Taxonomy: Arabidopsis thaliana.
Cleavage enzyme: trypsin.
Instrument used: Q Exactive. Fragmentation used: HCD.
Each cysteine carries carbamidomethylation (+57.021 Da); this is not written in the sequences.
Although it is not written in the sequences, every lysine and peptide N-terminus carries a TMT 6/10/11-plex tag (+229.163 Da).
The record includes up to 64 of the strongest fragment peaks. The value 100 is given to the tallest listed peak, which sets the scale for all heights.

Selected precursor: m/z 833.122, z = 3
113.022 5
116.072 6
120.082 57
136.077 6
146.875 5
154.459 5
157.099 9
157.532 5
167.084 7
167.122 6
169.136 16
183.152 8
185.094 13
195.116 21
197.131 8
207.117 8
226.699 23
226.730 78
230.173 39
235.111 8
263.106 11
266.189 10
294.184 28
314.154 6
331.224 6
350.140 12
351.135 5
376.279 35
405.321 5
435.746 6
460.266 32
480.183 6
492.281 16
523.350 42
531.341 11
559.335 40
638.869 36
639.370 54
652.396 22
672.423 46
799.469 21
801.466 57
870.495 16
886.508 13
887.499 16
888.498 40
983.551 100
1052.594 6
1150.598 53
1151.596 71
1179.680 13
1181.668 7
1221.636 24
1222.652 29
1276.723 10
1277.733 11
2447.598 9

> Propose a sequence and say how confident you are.
TEVLESFDAPPVPSFEFK [99%]

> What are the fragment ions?
imm. F	120.082
int. PS-CO	157.099
int. PS-H2O	167.084
int. PP-CO	167.122
int. PV-CO	169.136
int. PS	185.094
int. PP	195.116
int. PV	197.131
int. SF-CO	207.117
intact tag	230.173
int. SF	235.111
int. FD	263.106
int. PPV	294.184
b1	331.224
int. SFD	350.140
y1	376.279
b2	460.266
y6^2	492.281
y2	523.350
a3	531.341
b3	559.335
y9^2	638.869
y9^2 13C	639.370
y3	652.396
b4	672.423
y4	799.469
b5	801.466
b6-H2O	870.495
y5	886.508
b6	888.498
y6	983.551
b8	1150.598
b8 13C	1151.596
y8	1179.680
b9	1221.636
b9 13C	1222.652
y9	1276.723
y9 13C	1277.733

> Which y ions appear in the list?
y1, y2, y3, y4, y5, y6, y8 and y9.